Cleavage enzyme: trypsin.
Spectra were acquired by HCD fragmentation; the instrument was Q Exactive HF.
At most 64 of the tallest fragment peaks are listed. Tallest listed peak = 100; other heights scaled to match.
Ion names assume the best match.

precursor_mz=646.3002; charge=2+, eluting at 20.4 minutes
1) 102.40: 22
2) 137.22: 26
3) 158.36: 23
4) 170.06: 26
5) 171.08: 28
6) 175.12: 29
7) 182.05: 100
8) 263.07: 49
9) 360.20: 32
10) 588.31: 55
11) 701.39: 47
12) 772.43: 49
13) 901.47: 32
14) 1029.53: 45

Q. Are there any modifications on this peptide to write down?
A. Yes. Modification(s): oxidation on M2.

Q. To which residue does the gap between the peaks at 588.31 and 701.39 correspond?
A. The gap amounts to 113.08; the matching residue is leucine or isoleucine (L/I) at residue mass 113.08.

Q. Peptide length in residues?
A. It has 11 residues.

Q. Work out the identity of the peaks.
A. 175.12 y1 +R, 360.20 y3 +AN, 588.31 y5 +EV, 701.39 y6 +I, 772.43 y7 +A, 1029.53 y9 +EQ, 263.07 b2 +DM(ox)

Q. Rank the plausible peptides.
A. DM(ox)EQAIEVANR
Confidence: 99%